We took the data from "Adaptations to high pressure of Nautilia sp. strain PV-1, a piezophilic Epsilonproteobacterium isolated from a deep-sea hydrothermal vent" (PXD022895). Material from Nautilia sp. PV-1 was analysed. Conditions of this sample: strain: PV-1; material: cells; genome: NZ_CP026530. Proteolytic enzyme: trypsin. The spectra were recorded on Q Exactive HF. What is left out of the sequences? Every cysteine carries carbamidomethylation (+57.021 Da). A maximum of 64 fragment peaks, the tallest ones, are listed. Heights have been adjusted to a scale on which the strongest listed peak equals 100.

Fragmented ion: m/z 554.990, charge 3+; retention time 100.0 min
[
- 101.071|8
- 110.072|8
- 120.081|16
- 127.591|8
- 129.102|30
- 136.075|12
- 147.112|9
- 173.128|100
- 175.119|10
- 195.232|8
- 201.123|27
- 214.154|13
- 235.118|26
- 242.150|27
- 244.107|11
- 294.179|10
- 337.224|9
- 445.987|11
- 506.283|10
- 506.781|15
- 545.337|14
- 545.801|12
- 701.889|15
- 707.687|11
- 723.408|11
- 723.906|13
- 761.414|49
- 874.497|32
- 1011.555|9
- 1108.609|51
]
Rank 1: TVQIIPHITDEIKR
Reliability: near certain
Chemical formula: C74H127N21O22 | Calculated monoisotopic mass: 1661.9465 Da | Matched intensity: 72% | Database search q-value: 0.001 | Residues whose order the peaks leave open: T1-V2, Q3-I5, T9-D10, E11-K13
What each peak is:
[
- 101.071|8 "imm Q"
- 110.072|8 "imm H"
- 120.081|16 "unassigned"
- 127.591|8 "unassigned"
- 129.102|30 "unassigned"
- 136.075|12 "unassigned"
- 147.112|9 "unassigned"
- 173.128|100 "a2"
- 175.119|10 "y1"
- 195.232|8 "unassigned"
- 201.123|27 "b2"
- 214.154|13 "internal QI-CO"
- 235.118|26 "internal PH"
- 242.150|27 "internal QI"
- 244.107|11 "unassigned"
- 294.179|10 "unassigned"
- 337.224|9 "unassigned"
- 445.987|11 "unassigned"
- 506.283|10 "y8++"
- 506.781|15 "unassigned"
- 545.337|14 "y4"
- 545.801|12 "y9-H2O++"
- 701.889|15 "unassigned"
- 707.687|11 "unassigned"
- 723.408|11 "y12-NH3++"
- 723.906|13 "y12-NH3++ isotope"
- 761.414|49 "y6"
- 874.497|32 "y7"
- 1011.555|9 "y8"
- 1108.609|51 "y9"
]